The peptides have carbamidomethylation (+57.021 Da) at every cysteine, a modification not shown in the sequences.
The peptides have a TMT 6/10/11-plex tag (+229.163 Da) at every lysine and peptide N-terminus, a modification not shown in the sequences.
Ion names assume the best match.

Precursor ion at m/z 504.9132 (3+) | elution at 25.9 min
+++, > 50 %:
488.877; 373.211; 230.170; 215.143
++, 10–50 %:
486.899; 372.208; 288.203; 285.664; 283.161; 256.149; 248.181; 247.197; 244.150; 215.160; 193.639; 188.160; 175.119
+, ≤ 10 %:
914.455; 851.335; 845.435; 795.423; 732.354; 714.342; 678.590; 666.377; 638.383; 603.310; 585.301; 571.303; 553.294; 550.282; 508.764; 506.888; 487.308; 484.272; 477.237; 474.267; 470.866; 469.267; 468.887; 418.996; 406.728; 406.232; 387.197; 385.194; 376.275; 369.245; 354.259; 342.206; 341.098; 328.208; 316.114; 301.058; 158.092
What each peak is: 230.170: intact tag, 175.119: y1, 288.203: y2, 285.664: b3-H3PO4++, 193.639: b1++, 158.092: y1-NH3, 474.267: y4, 603.310: y5, 484.272: b2-NH3, 585.301: y5-H2O, 714.342: y6-H2O, 732.354: y6, 406.728: b5-H3PO4++, 845.435: y7, 914.455: y8-H3PO4, 342.206: b4-H3PO4++
Rank 1: RDS(ph)LEEGELR
Confidence in the match: firm
Modifications: phosphorylation on S3
Formula: C56[13C]4H103N17[15N]O25P
Precursor error: -0.4 ppm
Matched intensity: 26%
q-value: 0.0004
Order not fixed by the main ion series: D2-S3, G7-E8

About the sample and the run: Sample source (organism): Homo sapiens. Experimental condition: strain: SGBS; material: preadipocyte cells; extract: TiO2-enriched phosphopeptides; multiplexed conditions: control and GPR146 knockdown, 3 replicates each. For digestion, trypsin was used. Recorded with HCD fragmentation (instrument: Orbitrap Fusion Lumos).